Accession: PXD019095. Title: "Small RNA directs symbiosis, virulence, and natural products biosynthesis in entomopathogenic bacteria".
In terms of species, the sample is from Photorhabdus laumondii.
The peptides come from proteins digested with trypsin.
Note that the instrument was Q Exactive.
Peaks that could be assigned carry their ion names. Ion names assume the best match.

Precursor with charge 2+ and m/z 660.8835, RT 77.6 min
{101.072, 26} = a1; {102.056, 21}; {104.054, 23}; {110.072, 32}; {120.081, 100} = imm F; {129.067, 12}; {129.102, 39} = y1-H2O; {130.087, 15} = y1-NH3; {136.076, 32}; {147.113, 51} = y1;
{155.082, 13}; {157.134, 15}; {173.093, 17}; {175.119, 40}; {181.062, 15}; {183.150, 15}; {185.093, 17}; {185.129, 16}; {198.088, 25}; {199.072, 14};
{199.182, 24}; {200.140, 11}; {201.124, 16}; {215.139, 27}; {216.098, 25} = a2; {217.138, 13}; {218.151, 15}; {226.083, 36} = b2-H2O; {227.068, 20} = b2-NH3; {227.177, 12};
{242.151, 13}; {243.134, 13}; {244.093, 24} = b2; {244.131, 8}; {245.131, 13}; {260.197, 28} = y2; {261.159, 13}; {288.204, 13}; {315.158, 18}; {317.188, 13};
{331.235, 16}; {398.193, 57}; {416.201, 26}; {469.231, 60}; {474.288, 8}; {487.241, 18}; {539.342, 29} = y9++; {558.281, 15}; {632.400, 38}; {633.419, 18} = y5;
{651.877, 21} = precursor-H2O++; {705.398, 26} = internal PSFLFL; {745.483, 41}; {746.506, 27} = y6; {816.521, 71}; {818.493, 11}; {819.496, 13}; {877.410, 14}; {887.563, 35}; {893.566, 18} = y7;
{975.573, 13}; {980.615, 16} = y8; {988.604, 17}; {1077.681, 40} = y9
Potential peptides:
- QDPSFLFLILK 99%
Modifications: none
Precursor mass error: +2.7 ppm
Share of listed intensity explained: 36%
Bonds covered: 7 of 10
Protein: Phosphoenolpyruvate synthase (GPY51_10155, A0A6L9JJ01)
Protein positions: 620-630
Organism: Photorhabdus laumondii
Observed mass: 1319.752 Da